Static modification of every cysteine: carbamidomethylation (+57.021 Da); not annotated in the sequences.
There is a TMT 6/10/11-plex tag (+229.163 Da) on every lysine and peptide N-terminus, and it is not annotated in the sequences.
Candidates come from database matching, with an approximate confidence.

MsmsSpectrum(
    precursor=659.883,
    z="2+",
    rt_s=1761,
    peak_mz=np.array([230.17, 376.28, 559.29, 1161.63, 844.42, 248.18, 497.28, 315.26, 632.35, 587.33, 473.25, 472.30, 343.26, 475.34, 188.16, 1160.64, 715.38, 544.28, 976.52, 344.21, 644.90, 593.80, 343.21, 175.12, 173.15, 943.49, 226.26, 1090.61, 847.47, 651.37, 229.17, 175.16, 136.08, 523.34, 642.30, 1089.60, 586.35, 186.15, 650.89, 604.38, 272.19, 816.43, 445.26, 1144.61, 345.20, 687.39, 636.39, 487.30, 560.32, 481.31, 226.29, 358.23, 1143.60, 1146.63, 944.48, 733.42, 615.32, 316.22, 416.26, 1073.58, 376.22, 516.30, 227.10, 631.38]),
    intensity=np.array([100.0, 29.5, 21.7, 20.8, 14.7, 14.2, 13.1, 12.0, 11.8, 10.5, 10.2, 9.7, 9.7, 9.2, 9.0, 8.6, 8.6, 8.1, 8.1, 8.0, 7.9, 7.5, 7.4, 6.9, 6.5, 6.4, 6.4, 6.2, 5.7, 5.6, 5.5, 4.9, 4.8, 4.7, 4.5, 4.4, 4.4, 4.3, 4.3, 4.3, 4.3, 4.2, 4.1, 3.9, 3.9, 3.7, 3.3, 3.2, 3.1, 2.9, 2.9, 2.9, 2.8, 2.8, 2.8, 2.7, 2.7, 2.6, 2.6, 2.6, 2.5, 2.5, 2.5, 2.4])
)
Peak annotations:
m/z 376.28: y1
m/z 475.34: y2
m/z 604.38: y3
m/z 733.42: y4
m/z 847.47: y5
m/z 976.52: y6
m/z 343.26: b1
m/z 472.30: b2
m/z 586.35: b3
m/z 715.38: b4
m/z 844.42: b5
m/z 943.49: b6
m/z 315.26: a1
m/z 687.39: a4
m/z 816.43: a5
m/z 650.89: p-18^2
m/z 651.37: p-17^2
m/z 230.17: intact tag
Assignment: IENEEVK (firm, 99%)
Modifications: only the fixed ones; Calculated monoisotopic mass: 1317.7546 Da; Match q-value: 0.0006; Neutral mass: 1317.751 Da; Residues the ladder does not order: none

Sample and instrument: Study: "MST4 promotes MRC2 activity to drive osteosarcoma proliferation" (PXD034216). Source species: Homo sapiens. Sample conditions: strain: SaOS-2; material: osteosarcoma cells; tmt mix: MST4 overexpression and empty vector control, three replicates each. The proteins had been digested by trypsin. Recorded with HCD fragmentation (instrument: Orbitrap Fusion).